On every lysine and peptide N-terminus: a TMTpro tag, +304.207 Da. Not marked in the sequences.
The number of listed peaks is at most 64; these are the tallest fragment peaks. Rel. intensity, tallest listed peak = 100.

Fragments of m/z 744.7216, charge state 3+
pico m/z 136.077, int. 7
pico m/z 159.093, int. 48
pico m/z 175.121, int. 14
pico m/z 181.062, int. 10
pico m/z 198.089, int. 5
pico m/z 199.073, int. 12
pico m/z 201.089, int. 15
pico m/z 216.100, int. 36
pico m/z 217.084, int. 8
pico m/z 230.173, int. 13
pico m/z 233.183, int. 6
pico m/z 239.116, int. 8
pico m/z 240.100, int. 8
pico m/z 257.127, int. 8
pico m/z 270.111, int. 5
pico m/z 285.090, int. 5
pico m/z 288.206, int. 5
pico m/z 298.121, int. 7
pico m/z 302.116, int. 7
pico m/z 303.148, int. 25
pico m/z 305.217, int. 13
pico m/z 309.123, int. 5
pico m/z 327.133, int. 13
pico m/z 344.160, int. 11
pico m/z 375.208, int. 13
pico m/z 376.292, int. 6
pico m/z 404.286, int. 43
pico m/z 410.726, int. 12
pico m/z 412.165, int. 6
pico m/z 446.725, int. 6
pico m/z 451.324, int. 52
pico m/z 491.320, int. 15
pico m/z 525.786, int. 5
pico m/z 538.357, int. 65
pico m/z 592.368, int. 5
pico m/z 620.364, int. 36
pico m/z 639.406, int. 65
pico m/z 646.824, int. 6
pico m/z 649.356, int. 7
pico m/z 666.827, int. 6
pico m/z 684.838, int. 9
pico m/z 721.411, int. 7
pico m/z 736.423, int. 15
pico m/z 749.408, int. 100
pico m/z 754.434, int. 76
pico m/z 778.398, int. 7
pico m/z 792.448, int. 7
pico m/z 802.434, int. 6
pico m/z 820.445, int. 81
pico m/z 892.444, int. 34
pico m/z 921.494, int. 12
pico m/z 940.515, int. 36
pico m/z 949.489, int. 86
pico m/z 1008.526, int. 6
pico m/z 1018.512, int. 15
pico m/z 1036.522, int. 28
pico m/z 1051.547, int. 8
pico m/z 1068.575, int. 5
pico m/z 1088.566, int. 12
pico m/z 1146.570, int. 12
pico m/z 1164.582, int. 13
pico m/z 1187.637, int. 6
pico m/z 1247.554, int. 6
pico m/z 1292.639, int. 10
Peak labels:
159.093	immonium W
198.089	internal-SQ-H2O
199.073	internal-SE-H2O
201.089	internal-EA
216.100	internal-SQ
217.084	internal-SE
257.127	internal-QQ
302.116	internal-WD
305.217	cleaved tag
344.160	internal-SQQ
376.292	a1
404.286	b1
451.324	y1
491.320	b2
525.786	y6-H2O++
538.357	y2
592.368	a3
620.364	b3
639.406	y3
721.411	a4
736.423	y4-H2O
749.408	b4
754.434	y4
792.448	a5
802.434	b5-H2O
820.445	b5
921.494	a6
940.515	y5
949.489	b6
1008.526	a7
1018.512	b7-H2O
1036.522	b7
1051.547	y6-NH3
1068.575	y6
1146.570	b8-H2O
1164.582	b8
1292.639	b9
Plausible peptides:
- VSEEAESQQWDTSK | 99%
Elemental formula: C83[13C]14H152N20[15N]4O35
Precursor mass error: +10.1 ppm
Explained intensity: 79%
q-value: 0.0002
Protein match: Spectrin beta chain, non-erythrocytic 1 (Sptbn1, Q62261)
Residues: 2109-2122
Measured neutral mass: 2231.143 Da
Residues the ladder does not order: none

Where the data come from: The sample was taken from Mus musculus. Sample details: run type: fraction series; material: neocortex; fraction: basic pH fraction 42. Proteins were digested with trypsin. Fragmentation was carried out by HCD, with Orbitrap Exploris 480 as the instrument.